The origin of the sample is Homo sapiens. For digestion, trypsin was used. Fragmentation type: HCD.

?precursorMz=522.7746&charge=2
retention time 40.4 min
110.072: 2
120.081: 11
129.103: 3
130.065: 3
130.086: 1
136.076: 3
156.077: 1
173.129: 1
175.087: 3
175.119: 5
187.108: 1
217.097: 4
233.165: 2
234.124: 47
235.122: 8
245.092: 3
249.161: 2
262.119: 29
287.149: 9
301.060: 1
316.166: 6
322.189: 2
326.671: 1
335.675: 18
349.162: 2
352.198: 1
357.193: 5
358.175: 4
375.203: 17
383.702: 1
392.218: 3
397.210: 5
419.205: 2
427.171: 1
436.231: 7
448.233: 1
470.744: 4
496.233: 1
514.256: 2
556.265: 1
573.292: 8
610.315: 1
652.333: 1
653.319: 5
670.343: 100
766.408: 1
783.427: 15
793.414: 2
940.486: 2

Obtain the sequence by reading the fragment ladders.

Precursor: m/z 522.7746; charge: 2+; neutral mass: 1043.535 Da.

Beginning at water plus a proton (19.018), read the y ions from the C-terminus:
y1 175.119: +156.101 = R
y2 322.189: +147.070 = F
y3 436.231: +114.042 = N
y4 573.292: +137.061 = H
y5 670.343: +97.051 = P
y6 783.427: +113.084 = L/I
The whole peptide (MH+) lies 261.11 above the last y ion, matching a gap that fits F + N (order open)

Start at 1.007 (a proton) and follow the b series from the N-terminus:
b2 262.119: +261.112 = a gap that fits F + N (order open)
b3 375.203: +113.084 = L/I

Combined: [261.112 Da]LPHNFR. These steps give only the mass of each gap. I and L are not distinguished.

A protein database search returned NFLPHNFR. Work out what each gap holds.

Gap 261.112 -> NF (261.111)
The peptide's calculated mass is 1043.530 Da.

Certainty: 99%
Annotation:
110.07,immonium H
120.08,immonium F
175.12,y1
234.12,a2
245.09,b2-NH3
262.12,b2
287.15,y4(2+)
322.19,y2
335.68,y5(2+)
349.16,int(PHN)
357.19,b3-H2O
358.18,b3-NH3
375.20,b3
383.70,y6-NH3(2+)
392.22,y6(2+)
419.21,y3-NH3
436.23,y3
496.23,int(PHNF)
514.26,p-NH3(2+)
556.27,y4-NH3
573.29,y4
653.32,y5-NH3
670.34,y5
766.41,y6-NH3
783.43,y6